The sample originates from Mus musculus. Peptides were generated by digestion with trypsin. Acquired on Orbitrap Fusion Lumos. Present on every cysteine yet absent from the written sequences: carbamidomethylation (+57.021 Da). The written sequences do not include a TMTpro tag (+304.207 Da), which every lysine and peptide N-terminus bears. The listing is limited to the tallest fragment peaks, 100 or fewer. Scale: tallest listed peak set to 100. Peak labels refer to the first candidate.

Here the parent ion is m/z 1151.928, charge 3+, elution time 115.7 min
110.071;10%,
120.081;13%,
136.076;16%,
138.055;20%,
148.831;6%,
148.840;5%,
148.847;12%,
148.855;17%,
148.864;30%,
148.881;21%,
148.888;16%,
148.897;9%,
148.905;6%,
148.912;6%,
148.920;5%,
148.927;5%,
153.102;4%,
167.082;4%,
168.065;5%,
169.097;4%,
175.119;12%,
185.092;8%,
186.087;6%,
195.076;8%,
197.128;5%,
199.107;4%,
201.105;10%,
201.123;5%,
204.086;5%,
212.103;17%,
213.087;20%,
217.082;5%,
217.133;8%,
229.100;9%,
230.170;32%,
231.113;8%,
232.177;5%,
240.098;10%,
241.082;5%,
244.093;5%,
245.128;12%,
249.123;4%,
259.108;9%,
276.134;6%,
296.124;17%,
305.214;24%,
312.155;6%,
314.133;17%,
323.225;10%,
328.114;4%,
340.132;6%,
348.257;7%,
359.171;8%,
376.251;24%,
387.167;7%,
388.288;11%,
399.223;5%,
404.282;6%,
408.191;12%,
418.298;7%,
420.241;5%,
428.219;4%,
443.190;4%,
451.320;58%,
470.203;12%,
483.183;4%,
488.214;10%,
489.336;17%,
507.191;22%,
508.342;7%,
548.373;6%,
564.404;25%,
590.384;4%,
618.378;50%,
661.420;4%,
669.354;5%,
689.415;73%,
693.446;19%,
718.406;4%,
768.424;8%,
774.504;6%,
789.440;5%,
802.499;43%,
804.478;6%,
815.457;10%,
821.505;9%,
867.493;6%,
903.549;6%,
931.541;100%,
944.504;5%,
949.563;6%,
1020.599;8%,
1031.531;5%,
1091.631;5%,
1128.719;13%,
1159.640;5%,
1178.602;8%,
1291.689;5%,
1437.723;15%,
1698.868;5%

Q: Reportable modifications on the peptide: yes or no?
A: None.

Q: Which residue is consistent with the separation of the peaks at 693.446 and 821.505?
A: Delta = 128.059; match: glutamine (Q) (residue mass 128.059).

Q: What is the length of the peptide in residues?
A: The peptide has 26 residues.

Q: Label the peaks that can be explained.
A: 451.320 [y1], 564.404 [y2], 693.446 [y3], 821.505 [y4], 949.563 [y5], 1020.599 [y6], 1091.631 [y7], 376.251 [b1], 489.336 [b2], 618.378 [b3], 689.415 [b4], 802.499 [b5], 931.541 [b6], 1159.640 [b8], 1437.723 [b10], 804.478 [y4-NH3], 348.257 [a1], 590.384 [a3], 661.420 [a4], 774.504 [a5], 903.549 [a6], 185.092 [internal DP-CO], 186.087 [internal AN], 201.105 [internal PM-CO], 213.087 [internal DP], 217.082 [internal DT], 229.100 [internal PM], 244.093 [internal QD], 296.124 [internal PDT-H2O], 314.133 [internal PDT], 328.114 [internal DPD], 507.191 [internal PMYD], 136.076 [imm Y], 305.214 [cleaved tag]

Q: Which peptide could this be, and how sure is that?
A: ALEALEPMYDPDTLAQDANAAQQELK
Certainty: near certain, 99%

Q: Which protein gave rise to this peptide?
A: General transcription factor IIIC, polypeptide 3 (Gtf3c3, Q3TMP1), residues 505 to 530.